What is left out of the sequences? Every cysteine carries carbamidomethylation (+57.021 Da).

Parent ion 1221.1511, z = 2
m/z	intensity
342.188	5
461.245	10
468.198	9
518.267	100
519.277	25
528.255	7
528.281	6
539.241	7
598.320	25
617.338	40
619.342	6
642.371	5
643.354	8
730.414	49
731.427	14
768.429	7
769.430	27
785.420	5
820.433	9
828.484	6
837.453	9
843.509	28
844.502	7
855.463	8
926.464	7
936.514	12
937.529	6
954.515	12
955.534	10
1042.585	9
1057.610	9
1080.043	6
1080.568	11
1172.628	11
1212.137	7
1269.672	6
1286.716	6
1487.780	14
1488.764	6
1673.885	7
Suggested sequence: VALQDAGLSVSDIDDVILVGGQTR (confidence 99%)
Elemental formula: C104H177N29O38; Bonds covered: 12 of 23; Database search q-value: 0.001; Organism: Escherichia coli; Neutral mass: 2440.288 Da; Order not shown by the fragments: V1-A6, G7-L8, S11-D12, D15-V16, G21-R24
Assigned peaks: 461.245 [y4], 518.267 [y5], 617.338 [y6], 730.414 [y7], 843.509 [y8], 1057.610 [y10], 1172.628 [y11], 643.354 [y12²⁺], 1487.780 [y14], 1673.885 [y16], 837.453 [y16²⁺], 598.320 [b6], 768.429 [b8], 855.463 [b9], 954.515 [b10], 1269.672 [b13], 785.420 [y15-NH3²⁺], 936.514 [b10-H2O], 1212.137 [parent-H2O²⁺]

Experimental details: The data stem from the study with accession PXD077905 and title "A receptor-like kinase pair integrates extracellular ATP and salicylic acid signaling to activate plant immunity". Sampled organism(s): Escherichia coli. The study tests whether the cytoplasmic kinase domain of the extracellular ATP receptor P2K1 phosphorylates the PERK15 kinase domain. In vitro kinase reactions with purified GST or GST-P2K1 kinase and His-tagged PERK15 substrate were separated by SDS-PAGE, and bands were analysed to map phosphorylation sites. Sample conditions: material: recombinant protein gel band from in vitro kinase reaction; extract: in-gel trypsin digest. Cleavage enzyme: trypsin. Tandem mass spectra were obtained on timsTOF Pro 2.